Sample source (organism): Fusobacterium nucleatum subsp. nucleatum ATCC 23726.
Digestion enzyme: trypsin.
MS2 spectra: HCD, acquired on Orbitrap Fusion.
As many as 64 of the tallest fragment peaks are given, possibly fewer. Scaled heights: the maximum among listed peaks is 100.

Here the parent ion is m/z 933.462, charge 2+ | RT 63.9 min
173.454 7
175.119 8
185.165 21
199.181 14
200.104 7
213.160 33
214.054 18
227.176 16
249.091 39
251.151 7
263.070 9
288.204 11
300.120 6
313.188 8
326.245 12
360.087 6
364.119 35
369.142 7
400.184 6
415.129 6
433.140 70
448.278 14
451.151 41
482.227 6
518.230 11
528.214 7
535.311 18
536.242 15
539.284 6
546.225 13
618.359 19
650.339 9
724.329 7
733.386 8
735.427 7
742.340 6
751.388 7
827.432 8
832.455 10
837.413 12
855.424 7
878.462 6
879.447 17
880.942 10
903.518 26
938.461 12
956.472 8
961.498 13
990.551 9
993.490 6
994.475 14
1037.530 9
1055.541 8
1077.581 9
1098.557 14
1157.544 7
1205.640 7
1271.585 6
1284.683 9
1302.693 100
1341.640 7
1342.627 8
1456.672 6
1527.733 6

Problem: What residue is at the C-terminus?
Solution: Lysine, K.

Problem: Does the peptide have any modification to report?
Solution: Yes, as follows: oxidation on M2.

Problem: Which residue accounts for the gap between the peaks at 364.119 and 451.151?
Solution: The separation is 87.032, consistent with serine (S) at residue mass 87.032.

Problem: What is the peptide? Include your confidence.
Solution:
#1 TM(+15.99)DSIPGASSPASSITVTK (confidence 0.98)

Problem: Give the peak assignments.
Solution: 249.091: b2, 263.070: internal M(+15.99)D, 300.120: b3-CH4SO, 364.119: b3, 400.184: internal PGASS, 433.140: b4-H2O, 448.278: y4, 451.151: b4, 546.225: b5-H2O, 735.427: y7, 903.518: y9, 990.551: y10, 1077.581: y11, 1205.640: y13, 1284.683: y14-H2O, 1302.693: y14

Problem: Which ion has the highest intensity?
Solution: At m/z 1302.693: y14, corresponding to the last 14 residues (PGASSPASSITVTK), charge 1+.

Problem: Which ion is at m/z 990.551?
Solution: Peak m/z 990.551 -> y10: the last 10 residues (SPASSITVTK), charge 1+.